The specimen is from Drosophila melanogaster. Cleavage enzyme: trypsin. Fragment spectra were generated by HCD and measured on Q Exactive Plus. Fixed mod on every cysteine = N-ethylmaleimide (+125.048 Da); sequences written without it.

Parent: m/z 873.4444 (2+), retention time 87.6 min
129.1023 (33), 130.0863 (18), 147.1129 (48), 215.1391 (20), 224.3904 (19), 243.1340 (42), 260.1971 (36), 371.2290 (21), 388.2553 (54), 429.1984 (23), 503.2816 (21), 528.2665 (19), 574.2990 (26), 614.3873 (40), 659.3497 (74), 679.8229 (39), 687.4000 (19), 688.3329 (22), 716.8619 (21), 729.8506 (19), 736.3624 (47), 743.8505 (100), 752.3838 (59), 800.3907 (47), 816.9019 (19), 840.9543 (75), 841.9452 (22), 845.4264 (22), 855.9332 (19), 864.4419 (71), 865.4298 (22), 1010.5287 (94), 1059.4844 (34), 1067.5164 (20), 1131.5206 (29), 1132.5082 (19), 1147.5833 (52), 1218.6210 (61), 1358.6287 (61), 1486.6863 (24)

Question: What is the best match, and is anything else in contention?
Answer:
1. LEADVAHHGELADQLK [very high]

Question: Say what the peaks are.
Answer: y1-H2O at 129.1023, y1-NH3 at 130.0863, y1 at 147.1129, a2 at 215.1391, b2 at 243.1340, y2 at 260.1971, y3-NH3 at 371.2290, y3 at 388.2553, b4 at 429.1984, y4 at 503.2816, b5 at 528.2665, y10++ at 574.2990, y12++ at 659.3497, b13++ at 679.8229, y6 at 687.4000, y13++ at 716.8619, b7 at 736.3624, b14++ at 743.8505, y14++ at 752.3838, b15++ at 800.3907, y15++ at 816.9019, p-H2O++ at 864.4419, y9 at 1010.5287, b10 at 1059.4844, y10 at 1147.5833, y11 at 1218.6210, b13 at 1358.6287, b14 at 1486.6863

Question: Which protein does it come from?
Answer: Karst, isoform E (kst, A8JNJ6), residues 2979 to 2994.

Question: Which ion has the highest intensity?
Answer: Ion: b14++. m/z: 743.8505. Corresponds to the first 14 residues (LEADVAHHGELADQ), charge 2+.

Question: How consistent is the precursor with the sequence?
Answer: That is an error of -0.1 ppm, since the calculated m/z is 873.4445.

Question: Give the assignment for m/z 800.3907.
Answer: Peak at m/z 800.3907, assigned b15++: the first 15 residues (LEADVAHHGELADQL), charge 2+.